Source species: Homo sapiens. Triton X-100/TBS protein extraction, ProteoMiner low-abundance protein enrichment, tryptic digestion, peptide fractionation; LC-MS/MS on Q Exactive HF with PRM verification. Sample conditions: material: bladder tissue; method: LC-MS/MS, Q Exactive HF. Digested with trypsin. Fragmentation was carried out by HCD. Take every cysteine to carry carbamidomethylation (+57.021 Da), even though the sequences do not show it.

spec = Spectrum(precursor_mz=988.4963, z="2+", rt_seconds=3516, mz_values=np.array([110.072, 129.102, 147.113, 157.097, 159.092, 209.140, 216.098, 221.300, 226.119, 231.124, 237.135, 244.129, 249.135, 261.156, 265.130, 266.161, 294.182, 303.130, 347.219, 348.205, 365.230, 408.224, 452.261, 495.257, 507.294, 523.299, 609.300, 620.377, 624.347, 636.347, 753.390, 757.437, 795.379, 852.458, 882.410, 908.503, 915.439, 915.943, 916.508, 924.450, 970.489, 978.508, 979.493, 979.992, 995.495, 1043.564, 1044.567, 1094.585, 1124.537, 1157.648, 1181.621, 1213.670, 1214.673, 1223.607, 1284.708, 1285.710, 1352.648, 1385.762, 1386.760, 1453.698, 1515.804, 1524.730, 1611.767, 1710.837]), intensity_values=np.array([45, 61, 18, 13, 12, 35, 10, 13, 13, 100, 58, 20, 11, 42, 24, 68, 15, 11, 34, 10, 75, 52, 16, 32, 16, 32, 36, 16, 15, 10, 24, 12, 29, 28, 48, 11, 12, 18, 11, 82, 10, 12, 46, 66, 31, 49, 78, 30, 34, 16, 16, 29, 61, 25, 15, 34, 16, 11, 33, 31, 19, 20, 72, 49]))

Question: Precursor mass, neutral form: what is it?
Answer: M = (m/z − 1.00728) × 2 = 1974.978 Da.

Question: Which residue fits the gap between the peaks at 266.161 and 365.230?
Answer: The gap comes to 99.069. The residue that fits is valine (V), residue mass 99.068.

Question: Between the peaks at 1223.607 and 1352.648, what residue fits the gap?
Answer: The gap is 129.041, which matches glutamate (E), residue mass 129.043.

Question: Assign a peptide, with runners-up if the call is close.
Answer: KHVSATEVELSWNSFNK
P(correct): 99%

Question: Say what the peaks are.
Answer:
147.11	y1
261.16	y2
408.22	y3
495.26	y4
609.30	y5
795.38	y6
882.41	y7
995.50	y8
1124.54	y9
1223.61	y10
1352.65	y11
1453.70	y12
1524.73	y13
1611.77	y14
1710.84	y15
924.45	y16^2+
266.16	b2
365.23	b3
452.26	b4
523.30	b5
624.35	b6
753.39	b7
852.46	b8
1094.59	b10
1181.62	b11
915.44	b16^2+
129.10	y1-18
244.13	y2-17
915.94	y16-17^2+
249.14	b2-17
347.22	b3-18
348.21	b3-17
979.49	p-18^2+
979.99	p-17^2+
209.14	HV-28 internal
237.14	HV internal
110.07	imm(H)
159.09	imm(W)
Likely interfering peptide: GVSSQETAGIGASAHLVNFK [z=2] - b2 157.10, y2 294.18, y4 507.29, y5 620.38, y6 757.44, y10 1043.56, y12 1213.67, y13 1284.71, y14 1385.76